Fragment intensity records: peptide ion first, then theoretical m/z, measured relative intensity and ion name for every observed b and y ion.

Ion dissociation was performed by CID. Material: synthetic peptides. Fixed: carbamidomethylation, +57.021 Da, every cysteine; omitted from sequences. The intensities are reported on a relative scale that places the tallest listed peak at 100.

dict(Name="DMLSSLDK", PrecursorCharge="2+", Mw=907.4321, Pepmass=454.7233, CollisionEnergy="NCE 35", peak_list=[(147.113, 1, "y(1)+"), (247.075, 37, "b(2)+"), (262.140, 2, "y(2)+"), (275.148, 1, "y(5)++"), (331.690, 2, "y(6)++"), (360.159, 20, "b(3)+"), (375.224, 1, "y(3)+"), (397.210, 2, "y(7)++"), (447.191, 5, "b(4)+"), (462.256, 7, "y(4)+"), (534.223, 1, "b(5)+"), (549.288, 49, "y(5)+"), (647.307, 1, "b(6)+"), (662.372, 100, "y(6)+"), (762.334, 2, "b(7)+"), (793.412, 1, "y(7)+")])

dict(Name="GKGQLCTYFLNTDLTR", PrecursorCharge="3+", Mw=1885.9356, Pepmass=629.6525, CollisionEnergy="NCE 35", peak_list=[(175.119, 1, "y(1)+"), (186.106, 5, "b(4)++"), (186.124, 5, "b(2)+"), (243.145, 1, "b(3)+"), (276.167, 7, "y(2)+"), (303.166, 1, "y(5)++"), (322.663, 1, "b(6)++"), (360.188, 6, "y(6)++"), (371.204, 4, "b(4)+"), (373.187, 2, "b(7)++"), (389.251, 12, "y(3)+"), (416.730, 14, "y(7)++"), (454.718, 9, "b(8)++"), (484.288, 19, "b(5)+"), (490.264, 23, "y(8)++"), (504.278, 36, "y(4)+"), (528.253, 24, "b(9)++"), (571.796, 17, "y(9)++"), (584.795, 86, "b(10)++"), (605.325, 48, "y(5)+"), (622.320, 5, "y(10)++"), (641.816, 15, "b(11)++"), (644.318, 8, "b(6)+"), (692.340, 22, "b(12)++"), (702.335, 51, "y(11)++"), (719.368, 100, "y(6)+"), (745.366, 11, "b(7)+"), (749.853, 10, "b(13)++"), (758.877, 3, "y(12)++"), (806.395, 11, "b(14)++"), (822.906, 1, "y(13)++"), (832.452, 41, "y(7)+"), (851.417, 5, "y(14)++"), (856.919, 7, "b(15)++"), (908.429, 24, "b(8)+"), (915.464, 1, "y(15)++"), (979.521, 25, "y(8)+"), (1055.498, 29, "b(9)+"), (1142.584, 2, "y(9)+"), (1168.582, 10, "b(10)+"), (1243.632, 1, "y(10)+"), (1282.625, 2, "b(11)+"), (1403.662, 1, "y(11)+"), (1498.699, 1, "b(13)+")])

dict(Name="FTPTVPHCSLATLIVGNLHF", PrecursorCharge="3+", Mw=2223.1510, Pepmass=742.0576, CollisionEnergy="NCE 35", peak_list=[(249.123, 7, "b(2)+"), (265.640, 1, "y(4)++"), (294.150, 2, "y(5)++"), (303.145, 7, "y(2)+"), (346.176, 1, "b(3)+"), (400.227, 5, "y(7)++"), (416.229, 4, "y(3)+"), (447.224, 5, "b(4)+"), (514.237, 9, "b(9)++"), (530.272, 22, "y(4)+"), (546.292, 8, "b(5)+"), (587.294, 84, "y(5)+"), (599.353, 13, "y(11)++"), (606.298, 19, "b(11)++"), (642.869, 20, "y(12)++"), (643.345, 20, "b(6)+"), (656.821, 9, "b(12)++"), (686.362, 77, "y(6)+"), (713.363, 100, "b(13)++"), (769.905, 13, "b(14)++"), (780.404, 4, "b(7)+"), (791.414, 4, "y(14)++"), (799.446, 42, "y(7)+"), (819.440, 60, "b(15)++"), (839.940, 18, "y(15)++"), (847.950, 10, "b(16)++"), (889.475, 5, "y(16)++"), (912.530, 11, "y(8)+"), (940.435, 7, "b(8)+"), (961.514, 9, "b(18)++"), (988.525, 65, "y(18)++"), (1013.578, 4, "y(9)+"), (1027.467, 2, "b(9)+"), (1030.043, 8, "b(19)++"), (1039.049, 8, "y(19)++"), (1084.615, 3, "y(10)+"), (1140.551, 2, "b(10)+"), (1197.699, 2, "y(11)+"), (1211.588, 2, "b(11)+"), (1284.731, 1, "y(12)+"), (1312.635, 2, "b(12)+"), (1425.719, 1, "b(13)+"), (1808.936, 1, "b(17)+")])

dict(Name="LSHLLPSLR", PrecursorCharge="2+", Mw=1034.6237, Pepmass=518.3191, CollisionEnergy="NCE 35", peak_list=[(175.119, 1, "y(1)+"), (201.123, 6, "b(2)+"), (226.137, 1, "b(4)++"), (288.203, 2, "y(2)+"), (293.190, 1, "y(5)++"), (331.205, 1, "b(6)++"), (338.182, 13, "b(3)+"), (374.721, 1, "b(7)++"), (375.235, 1, "y(3)+"), (418.261, 100, "y(7)++"), (431.263, 1, "b(8)++"), (451.266, 21, "b(4)+"), (461.777, 13, "y(8)++"), (472.288, 43, "y(4)+"), (564.350, 23, "b(5)+"), (585.372, 43, "y(5)+"), (661.403, 1, "b(6)+"), (698.456, 30, "y(6)+"), (748.435, 1, "b(7)+"), (835.515, 8, "y(7)+"), (861.519, 1, "b(8)+"), (922.547, 1, "y(8)+")])

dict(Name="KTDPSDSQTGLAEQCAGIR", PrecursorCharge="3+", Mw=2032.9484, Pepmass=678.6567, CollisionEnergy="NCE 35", peak_list=[(230.150, 2, "b(2)+"), (265.134, 1, "b(5)++"), (288.203, 12, "y(2)+"), (345.177, 43, "b(3)+"), (345.224, 43, "y(3)+"), (366.164, 2, "b(7)++"), (416.262, 29, "y(4)+"), (417.200, 15, "y(7)++"), (442.230, 4, "b(4)+"), (452.719, 21, "y(8)++"), (480.717, 8, "b(9)++"), (509.228, 19, "b(10)++"), (509.261, 19, "y(9)++"), (529.262, 14, "b(5)+"), (565.770, 43, "b(11)++"), (576.292, 40, "y(5)+"), (588.296, 11, "y(11)++"), (601.288, 77, "b(12)++"), (644.289, 11, "b(6)+"), (652.325, 22, "y(12)++"), (665.810, 78, "b(13)++"), (695.841, 5, "y(13)++"), (704.351, 45, "y(6)+"), (729.839, 50, "b(14)++"), (731.321, 17, "b(7)+"), (753.354, 7, "y(14)++"), (809.854, 27, "b(15)++"), (833.393, 74, "y(7)+"), (845.373, 67, "b(16)++"), (845.397, 67, "y(16)++"), (859.379, 15, "b(8)+"), (873.884, 20, "b(17)++"), (902.910, 8, "y(17)++"), (904.431, 57, "y(8)+"), (930.426, 100, "b(18)++"), (953.434, 50, "y(18)++"), (960.427, 8, "b(9)+"), (1017.448, 17, "b(10)+"), (1017.515, 17, "y(9)+"), (1074.536, 8, "y(10)+"), (1130.532, 17, "b(11)+"), (1201.570, 13, "b(12)+"), (1330.612, 2, "b(13)+"), (1390.674, 1, "y(13)+")])

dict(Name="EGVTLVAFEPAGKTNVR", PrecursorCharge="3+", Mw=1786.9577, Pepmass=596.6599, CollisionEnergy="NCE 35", peak_list=[(175.119, 1, "y(1)+"), (187.071, 1, "b(2)+"), (245.143, 1, "y(4)++"), (274.187, 1, "y(2)+"), (286.140, 1, "b(3)+"), (309.190, 1, "y(5)++"), (337.701, 1, "y(6)++"), (373.219, 1, "y(7)++"), (387.187, 1, "b(4)+"), (388.230, 1, "y(3)+"), (421.746, 28, "y(8)++"), (486.267, 11, "y(9)++"), (489.278, 5, "y(4)+"), (500.271, 2, "b(5)+"), (559.801, 30, "y(10)++"), (617.373, 1, "y(5)+"), (644.854, 100, "y(12)++"), (650.351, 1, "b(13)++"), (670.377, 1, "b(7)+"), (674.394, 3, "y(6)+"), (701.396, 15, "y(13)++"), (745.432, 2, "y(7)+"), (751.920, 17, "y(14)++"), (757.896, 1, "b(15)++"), (801.454, 3, "y(15)++"), (807.430, 1, "b(16)++"), (817.445, 1, "b(8)+"), (829.965, 1, "y(16)++"), (842.484, 11, "y(8)+"), (946.488, 1, "b(9)+"), (971.527, 1, "y(9)+"), (1043.541, 1, "b(10)+")])

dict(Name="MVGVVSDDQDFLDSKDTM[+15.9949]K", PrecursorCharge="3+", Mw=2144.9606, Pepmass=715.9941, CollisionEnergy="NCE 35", peak_list=[(231.116, 4, "b(2)+"), (255.615, 1, "y(4)++"), (288.138, 4, "b(3)+"), (294.148, 1, "y(2)+"), (319.663, 1, "y(5)++"), (363.179, 1, "y(6)++"), (387.206, 7, "b(4)+"), (395.196, 2, "y(3)+"), (486.274, 5, "b(5)+"), (510.223, 1, "y(4)+"), (550.768, 3, "y(9)++"), (573.307, 2, "b(6)+"), (638.318, 4, "y(5)+"), (672.311, 12, "y(11)++"), (688.333, 13, "b(7)+"), (725.350, 2, "y(6)+"), (729.824, 4, "y(12)++"), (787.338, 6, "y(13)++"), (803.360, 3, "b(8)+"), (830.854, 36, "y(14)++"), (840.377, 2, "y(7)+"), (876.393, 3, "b(16)++"), (880.388, 82, "y(15)++"), (926.917, 4, "b(17)++"), (929.922, 5, "y(16)++"), (953.461, 2, "y(8)+"), (958.433, 100, "y(17)++"), (1000.435, 3, "b(18)++"), (1007.967, 9, "y(18)++"), (1046.446, 1, "b(10)+"), (1100.529, 2, "y(9)+"), (1193.514, 1, "b(11)+"), (1215.556, 1, "y(10)+"), (1306.598, 1, "b(12)+"), (1421.625, 1, "b(13)+")])

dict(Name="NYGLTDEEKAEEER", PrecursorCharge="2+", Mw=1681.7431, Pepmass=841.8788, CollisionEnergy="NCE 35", peak_list=[(278.114, 16, "b(2)+"), (304.162, 31, "y(2)+"), (335.135, 36, "b(3)+"), (433.204, 22, "y(3)+"), (445.714, 2, "y(7)++"), (448.219, 7, "b(4)+"), (510.236, 2, "y(8)++"), (549.267, 4, "b(5)+"), (561.259, 1, "b(10)++"), (562.247, 27, "y(4)+"), (618.273, 25, "y(10)++"), (625.780, 1, "b(11)++"), (633.284, 63, "y(5)+"), (664.294, 8, "b(6)+"), (674.815, 11, "y(11)++"), (690.302, 1, "b(12)++"), (703.326, 68, "y(12)++"), (761.379, 51, "y(6)+"), (784.857, 32, "y(13)++"), (793.336, 5, "b(7)+"), (890.421, 40, "y(7)+"), (922.379, 8, "b(8)+"), (1019.464, 58, "y(8)+"), (1050.474, 7, "b(9)+"), (1121.511, 9, "b(10)+"), (1134.491, 56, "y(9)+"), (1235.539, 100, "y(10)+"), (1250.554, 14, "b(11)+"), (1348.623, 12, "y(11)+"), (1379.596, 23, "b(12)+"), (1405.644, 32, "y(12)+"), (1508.639, 8, "b(13)+"), (1568.708, 1, "y(13)+")])

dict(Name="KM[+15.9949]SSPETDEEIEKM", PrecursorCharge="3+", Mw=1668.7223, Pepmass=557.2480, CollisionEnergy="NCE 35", peak_list=[(182.088, 1, "b(3)++"), (204.102, 1, "y(3)++"), (274.131, 1, "b(5)++"), (276.138, 1, "b(2)+"), (278.153, 6, "y(2)+"), (325.165, 1, "y(5)++"), (338.652, 2, "b(6)++"), (363.170, 2, "b(3)+"), (389.176, 3, "b(7)++"), (407.196, 4, "y(3)+"), (446.689, 3, "b(8)++"), (447.200, 3, "y(7)++"), (450.202, 3, "b(4)+"), (497.724, 4, "y(8)++"), (511.211, 4, "b(9)++"), (520.280, 10, "y(4)+"), (562.245, 1, "y(9)++"), (575.732, 4, "b(10)++"), (632.274, 7, "b(11)++"), (649.323, 4, "y(5)+"), (654.287, 2, "y(11)++"), (676.297, 3, "b(6)+"), (696.795, 28, "b(12)++"), (697.803, 5, "y(12)++"), (760.843, 100, "b(13)++"), (771.321, 22, "y(13)++"), (777.345, 1, "b(7)+"), (778.365, 2, "y(6)+"), (892.372, 1, "b(8)+"), (893.392, 1, "y(7)+"), (994.440, 1, "y(8)+"), (1150.457, 1, "b(10)+"), (1263.541, 1, "b(11)+"), (1392.583, 1, "b(12)+"), (1394.599, 1, "y(12)+")])

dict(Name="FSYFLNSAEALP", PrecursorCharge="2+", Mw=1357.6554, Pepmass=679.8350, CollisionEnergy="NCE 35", peak_list=[(229.155, 1, "y(2)+"), (235.108, 1, "b(2)+"), (300.192, 2, "y(3)+"), (398.171, 1, "b(3)+"), (429.234, 1, "y(4)+"), (500.271, 1, "y(5)+"), (545.239, 2, "b(4)+"), (587.304, 8, "y(6)+"), (658.324, 10, "b(5)+"), (701.346, 4, "y(7)+"), (772.366, 16, "b(6)+"), (814.430, 3, "y(8)+"), (859.398, 2, "b(7)+"), (930.436, 2, "b(8)+"), (961.499, 2, "y(9)+"), (1059.478, 6, "b(9)+"), (1124.562, 1, "y(10)+"), (1130.515, 41, "b(10)+"), (1243.599, 100, "b(11)+")])

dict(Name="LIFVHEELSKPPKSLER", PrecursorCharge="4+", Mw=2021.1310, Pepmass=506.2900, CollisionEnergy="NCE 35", peak_list=[(175.119, 2, "y(1)+"), (209.126, 1, "y(3)++"), (211.462, 1, "y(5)+++"), (227.175, 35, "b(2)+"), (252.642, 2, "y(4)++"), (276.164, 1, "y(7)+++"), (304.162, 2, "y(2)+"), (316.690, 1, "y(5)++"), (347.873, 2, "y(9)+++"), (365.216, 1, "y(6)++"), (370.211, 1, "b(6)++"), (374.244, 4, "b(3)+"), (385.568, 2, "y(10)+++"), (399.561, 1, "b(10)+++"), (413.743, 11, "y(7)++"), (417.246, 3, "y(3)+"), (428.582, 2, "y(11)+++"), (434.732, 3, "b(7)++"), (464.262, 3, "b(12)+++"), (471.596, 4, "y(12)+++"), (473.312, 5, "b(4)+"), (477.790, 15, "y(8)++"), (491.274, 12, "b(8)++"), (504.278, 1, "y(4)+"), (506.961, 1, "b(13)+++"), (517.283, 24, "y(13)+++"), (521.306, 5, "y(9)++"), (534.790, 1, "b(9)++"), (535.971, 2, "b(14)+++"), (550.305, 45, "y(14)+++"), (573.666, 2, "b(15)+++"), (577.848, 6, "y(10)++"), (598.837, 4, "b(10)++"), (610.371, 3, "b(5)+"), (616.680, 2, "b(16)+++"), (632.373, 3, "y(5)+"), (637.023, 100, "y(16)+++"), (642.370, 4, "y(11)++"), (647.364, 4, "b(11)++"), (695.890, 2, "b(12)++"), (706.891, 6, "y(12)++"), (729.425, 1, "y(6)+"), (739.414, 1, "b(6)+"), (775.420, 4, "y(13)++"), (803.454, 1, "b(14)++"), (826.478, 1, "y(7)+"), (859.996, 1, "b(15)++"), (868.456, 2, "b(7)+"), (924.517, 1, "b(16)++"), (981.540, 1, "b(8)+"), (1068.572, 1, "b(9)+"), (1196.667, 1, "b(10)+")])